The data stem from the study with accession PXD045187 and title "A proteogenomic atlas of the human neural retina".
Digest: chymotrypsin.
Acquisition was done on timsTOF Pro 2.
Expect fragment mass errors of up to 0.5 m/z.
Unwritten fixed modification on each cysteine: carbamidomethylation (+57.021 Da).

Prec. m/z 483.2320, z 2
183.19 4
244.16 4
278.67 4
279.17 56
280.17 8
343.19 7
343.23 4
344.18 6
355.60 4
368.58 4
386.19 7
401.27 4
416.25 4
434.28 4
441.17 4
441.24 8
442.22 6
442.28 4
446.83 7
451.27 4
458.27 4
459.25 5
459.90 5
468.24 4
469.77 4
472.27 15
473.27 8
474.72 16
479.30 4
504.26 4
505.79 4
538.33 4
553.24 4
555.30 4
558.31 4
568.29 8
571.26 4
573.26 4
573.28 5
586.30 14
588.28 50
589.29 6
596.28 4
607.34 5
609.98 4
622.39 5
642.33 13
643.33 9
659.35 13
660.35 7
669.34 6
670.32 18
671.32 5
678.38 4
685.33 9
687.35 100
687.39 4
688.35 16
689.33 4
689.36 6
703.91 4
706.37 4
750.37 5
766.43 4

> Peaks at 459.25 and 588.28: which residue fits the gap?
The gap is 129.03, which matches glutamate (E), residue mass 129.04.

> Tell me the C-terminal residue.
Y (tyrosine).

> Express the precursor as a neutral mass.
964.449 Da, found by subtracting 1.00728 from the m/z and multiplying the difference by 2.

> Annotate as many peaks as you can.
279.17 y2, 750.37 y6, 459.25 b4, 588.28 b5, 687.35 b6, 441.24 b4-H2O, 571.26 b5-NH3, 669.34 b6-H2O, 670.32 b6-NH3, 766.43 b7-H2O, 659.35 a6, 589.29 b5 isotope, 671.32 b6-NH3 isotope

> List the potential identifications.
TNKDEVPY
Reliability: 99%
Alternatives: none

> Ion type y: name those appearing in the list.
y2 and y6.